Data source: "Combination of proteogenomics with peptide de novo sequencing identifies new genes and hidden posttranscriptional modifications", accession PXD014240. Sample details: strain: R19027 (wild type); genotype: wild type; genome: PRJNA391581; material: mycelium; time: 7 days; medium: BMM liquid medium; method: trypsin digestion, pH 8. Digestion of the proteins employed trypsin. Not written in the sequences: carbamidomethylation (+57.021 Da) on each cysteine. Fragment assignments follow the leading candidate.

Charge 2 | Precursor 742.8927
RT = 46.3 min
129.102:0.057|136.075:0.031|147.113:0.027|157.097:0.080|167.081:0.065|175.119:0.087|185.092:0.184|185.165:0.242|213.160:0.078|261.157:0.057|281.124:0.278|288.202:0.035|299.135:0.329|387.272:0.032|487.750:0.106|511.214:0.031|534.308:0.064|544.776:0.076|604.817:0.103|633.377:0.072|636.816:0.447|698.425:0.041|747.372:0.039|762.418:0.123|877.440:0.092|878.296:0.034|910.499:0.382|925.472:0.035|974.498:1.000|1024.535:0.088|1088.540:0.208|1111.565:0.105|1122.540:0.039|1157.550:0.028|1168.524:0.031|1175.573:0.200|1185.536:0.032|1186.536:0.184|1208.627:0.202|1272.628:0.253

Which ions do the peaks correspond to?
157.097 (int. PS-CO), 167.081 (int. PS-H2O), 175.119 (y1), 185.092 (int. PS), 185.165 (a2), 213.160 (b2), 281.124 (int. PSN-H2O), 288.202 (y2), 299.135 (int. PSN), 387.272 (y3), 487.750 (y8++), 511.214 (int. PSNPD), 534.308 (y4), 544.776 (y9++), 604.817 (y11-CH4SO++), 633.377 (y5), 636.816 (y11++), 762.418 (y6), 877.440 (y7), 910.499 (y8-CH4SO), 974.498 (y8), 1088.540 (y9), 1157.550 (y10-H2O), 1175.573 (y10), 1208.627 (y11-CH4SO), 1272.628 (y11)

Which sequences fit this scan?
1. LVPSNPDEVM[Oxidation]VIR: 99%

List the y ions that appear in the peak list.
y1, y2, y3, y4, y5, y6, y7, y8, y9, y10 and y11.

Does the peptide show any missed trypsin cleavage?
Zero missed sites.

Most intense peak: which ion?
The signal at m/z 974.498 corresponds to y8, namely the last 8 residues (PDEVMVIR), charge 1+.

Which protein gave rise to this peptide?
Beta-lactamase-like protein (SMACR_01340, A0A8S8ZW49), residues 106 to 118.